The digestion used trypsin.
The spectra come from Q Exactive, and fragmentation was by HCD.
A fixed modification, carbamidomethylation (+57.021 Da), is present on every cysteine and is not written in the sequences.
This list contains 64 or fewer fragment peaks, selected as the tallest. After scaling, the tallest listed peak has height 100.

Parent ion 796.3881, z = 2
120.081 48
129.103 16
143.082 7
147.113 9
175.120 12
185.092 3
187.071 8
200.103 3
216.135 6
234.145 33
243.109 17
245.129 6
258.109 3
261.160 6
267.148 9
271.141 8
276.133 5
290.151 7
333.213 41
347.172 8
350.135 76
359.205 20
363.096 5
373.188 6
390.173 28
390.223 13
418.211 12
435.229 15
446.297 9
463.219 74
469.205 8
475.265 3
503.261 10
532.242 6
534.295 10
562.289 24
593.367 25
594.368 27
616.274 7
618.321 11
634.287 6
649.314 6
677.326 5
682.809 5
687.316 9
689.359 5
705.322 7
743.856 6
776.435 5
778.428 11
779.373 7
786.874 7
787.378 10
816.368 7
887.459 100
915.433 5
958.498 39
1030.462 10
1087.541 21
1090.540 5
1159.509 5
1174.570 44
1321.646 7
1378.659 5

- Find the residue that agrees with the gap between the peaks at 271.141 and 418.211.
  The gap equals 147.070 and corresponds to phenylalanine (F), which has a residue mass of 147.068.

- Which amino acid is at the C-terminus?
  R = arginine.

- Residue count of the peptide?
  Its length is 17 residues.

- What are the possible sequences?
  1) AAAGFSEAPTASATPSR, probability 0.99

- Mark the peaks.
  imm F at 120.081, b2 at 143.082, y1 at 175.120, int. PS at 185.092, int. AAG at 200.103, b4 at 271.141, int. AGF at 276.133, int. AAGF at 347.172, y3 at 359.205, b5 at 418.211, y9-H2O++ at 435.229, b7-H2O at 616.274, y6 at 618.321, b7 at 634.287, a8 at 677.326, b8-H2O at 687.316, y7 at 689.359, b8 at 705.322, prec-H2O++ at 787.378, y9 at 887.459, y10 at 958.498, y11 at 1087.541, y12 at 1174.570, y13 at 1321.646, y14 at 1378.659

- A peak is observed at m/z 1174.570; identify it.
  m/z 1174.570 = y12; the last 12 residues (SEAPTASATPSR), charge 1+.

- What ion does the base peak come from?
  The ion y9 gives the peak at m/z 887.459; it corresponds to the last 9 residues (PTASATPSR), charge 1+.